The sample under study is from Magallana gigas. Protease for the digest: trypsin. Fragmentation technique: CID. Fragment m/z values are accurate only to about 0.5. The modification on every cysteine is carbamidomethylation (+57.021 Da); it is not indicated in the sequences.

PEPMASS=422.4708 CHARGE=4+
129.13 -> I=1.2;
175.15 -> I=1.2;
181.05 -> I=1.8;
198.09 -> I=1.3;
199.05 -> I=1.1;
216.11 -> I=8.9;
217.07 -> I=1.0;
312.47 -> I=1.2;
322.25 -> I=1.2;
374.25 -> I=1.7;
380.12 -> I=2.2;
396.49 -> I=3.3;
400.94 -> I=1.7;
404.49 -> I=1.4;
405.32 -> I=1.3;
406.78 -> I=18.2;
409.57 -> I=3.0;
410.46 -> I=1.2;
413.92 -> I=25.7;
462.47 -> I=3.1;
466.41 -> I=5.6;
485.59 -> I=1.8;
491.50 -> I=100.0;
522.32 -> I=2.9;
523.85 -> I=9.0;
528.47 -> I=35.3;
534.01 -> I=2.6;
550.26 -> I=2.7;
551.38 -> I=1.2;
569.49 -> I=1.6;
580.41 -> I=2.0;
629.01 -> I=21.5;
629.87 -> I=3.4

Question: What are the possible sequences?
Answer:
1. SQSKPLDIMHEVFR (99%)

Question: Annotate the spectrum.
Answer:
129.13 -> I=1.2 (unknown);
175.15 -> I=1.2 (unknown);
181.05 -> I=1.8 (unknown);
198.09 -> I=1.3 (unknown);
199.05 -> I=1.1 (unknown);
216.11 -> I=8.9 (b2);
217.07 -> I=1.0 (unknown);
312.47 -> I=1.2 (unknown);
322.25 -> I=1.2 (unknown);
374.25 -> I=1.7 (unknown);
380.12 -> I=2.2 (b10+++);
396.49 -> I=3.3 (unknown);
400.94 -> I=1.7 (unknown);
404.49 -> I=1.4 (unknown);
405.32 -> I=1.3 (unknown);
406.78 -> I=18.2 (unknown);
409.57 -> I=3.0 (y6++);
410.46 -> I=1.2 (unknown);
413.92 -> I=25.7 (unknown);
462.47 -> I=3.1 (y11+++);
466.41 -> I=5.6 (y7++);
485.59 -> I=1.8 (unknown);
491.50 -> I=100.0 (y12+++);
522.32 -> I=2.9 (unknown);
523.85 -> I=9.0 (y8++);
528.47 -> I=35.3 (b5);
534.01 -> I=2.6 (y13+++);
550.26 -> I=2.7 (y4);
551.38 -> I=1.2 (y4 iso1);
569.49 -> I=1.6 (unknown);
580.41 -> I=2.0 (unknown);
629.01 -> I=21.5 (y10++);
629.87 -> I=3.4 (unknown)

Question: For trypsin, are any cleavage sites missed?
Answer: None.